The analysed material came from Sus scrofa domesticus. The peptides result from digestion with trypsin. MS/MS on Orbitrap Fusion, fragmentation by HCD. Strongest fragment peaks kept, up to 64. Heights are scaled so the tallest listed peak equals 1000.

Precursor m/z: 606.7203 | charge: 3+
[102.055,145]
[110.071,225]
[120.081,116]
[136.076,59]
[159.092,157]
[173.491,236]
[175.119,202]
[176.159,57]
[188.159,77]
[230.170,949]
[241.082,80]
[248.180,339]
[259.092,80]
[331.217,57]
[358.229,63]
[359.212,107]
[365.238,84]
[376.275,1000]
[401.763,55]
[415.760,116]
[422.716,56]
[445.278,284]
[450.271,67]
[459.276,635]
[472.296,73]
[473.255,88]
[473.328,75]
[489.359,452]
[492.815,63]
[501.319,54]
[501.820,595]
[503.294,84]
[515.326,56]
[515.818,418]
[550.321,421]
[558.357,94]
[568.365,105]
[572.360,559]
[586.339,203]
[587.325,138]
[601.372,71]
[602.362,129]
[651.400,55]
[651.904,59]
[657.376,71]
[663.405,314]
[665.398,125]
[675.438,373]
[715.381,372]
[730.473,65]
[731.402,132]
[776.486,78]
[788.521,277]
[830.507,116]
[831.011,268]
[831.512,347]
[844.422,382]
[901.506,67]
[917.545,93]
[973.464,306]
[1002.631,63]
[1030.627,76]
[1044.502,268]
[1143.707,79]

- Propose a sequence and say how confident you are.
  (tmt)-EK(tmt)NSILWIK(tmt)
Probability correct: 99%

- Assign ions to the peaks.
  376.275 y1, 489.359 y2, 675.438 y3, 788.521 y4, 730.473 y8++, 359.212 b1, 830.507 b3, 415.760 b3++, 917.545 b4, 459.276 b4++, 1030.627 b5, 515.818 b5++, 1143.707 b6, 572.360 b6++, 665.398 b7++, 450.271 b4-H2O++, 331.217 a1, 1002.631 a5, 102.055 immonium E, 159.092 immonium W, 230.170 whole tag
Probable co-eluting peptide: (tmt)-EIDQEAAVEVSQLR (3+, m/z 605.99): 175.119 y1, 472.296 b2, 503.294 y4, 587.325 b3, 602.362 y5, 715.381 b4, 731.402 y6, 844.422 b5, 901.506 y8